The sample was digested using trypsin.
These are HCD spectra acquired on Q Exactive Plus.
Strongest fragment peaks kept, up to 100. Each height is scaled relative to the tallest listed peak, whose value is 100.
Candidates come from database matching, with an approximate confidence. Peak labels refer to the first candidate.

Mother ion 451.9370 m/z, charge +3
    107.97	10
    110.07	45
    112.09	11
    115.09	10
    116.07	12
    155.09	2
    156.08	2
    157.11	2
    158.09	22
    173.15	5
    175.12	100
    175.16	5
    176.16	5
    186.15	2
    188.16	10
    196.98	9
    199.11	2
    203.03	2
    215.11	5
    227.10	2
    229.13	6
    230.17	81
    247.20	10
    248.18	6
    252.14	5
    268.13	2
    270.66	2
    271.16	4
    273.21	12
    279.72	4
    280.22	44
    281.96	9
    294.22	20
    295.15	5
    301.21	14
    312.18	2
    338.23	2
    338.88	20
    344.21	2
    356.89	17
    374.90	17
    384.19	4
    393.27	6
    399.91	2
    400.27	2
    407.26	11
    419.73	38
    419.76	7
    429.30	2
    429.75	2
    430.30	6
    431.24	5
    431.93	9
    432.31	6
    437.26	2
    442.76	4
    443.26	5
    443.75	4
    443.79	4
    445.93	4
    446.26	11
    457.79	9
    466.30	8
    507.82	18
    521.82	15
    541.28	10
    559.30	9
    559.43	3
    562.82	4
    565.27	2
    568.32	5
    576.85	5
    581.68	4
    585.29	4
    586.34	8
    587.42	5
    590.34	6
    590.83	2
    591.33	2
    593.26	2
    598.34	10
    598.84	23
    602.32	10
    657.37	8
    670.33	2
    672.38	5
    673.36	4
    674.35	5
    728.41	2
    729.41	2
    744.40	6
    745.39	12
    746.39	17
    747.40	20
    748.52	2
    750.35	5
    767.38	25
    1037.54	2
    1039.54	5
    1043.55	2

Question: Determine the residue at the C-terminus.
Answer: Arginine (R).

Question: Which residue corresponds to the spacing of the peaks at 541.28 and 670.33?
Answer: gap=129.05; residue=glutamate (E); residue mass=129.04

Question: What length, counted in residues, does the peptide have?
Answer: The peptide is 7 residues long.

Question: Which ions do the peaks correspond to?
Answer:
y1	175.12
y2	312.18
y4	541.28
y5	670.33
y6	767.38
y6 2+	384.19
b1	587.42
b1 2+	294.22
b3 2+	407.26
b4 2+	457.79
b5 2+	521.82
b6 2+	590.34
y1-H2O	157.11
y1-NH3	158.09
y2-NH3	295.15
y6-NH3	750.35
a1	559.43
precursor-H2O 3+	445.93
precursor-NH3 3+	446.26
int PETQH	593.26
H immonium	110.07
R-NH3 immonium	112.09
tag ion	230.17

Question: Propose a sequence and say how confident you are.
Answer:
1. (tmt)-K(tmt)PETQHR (99%)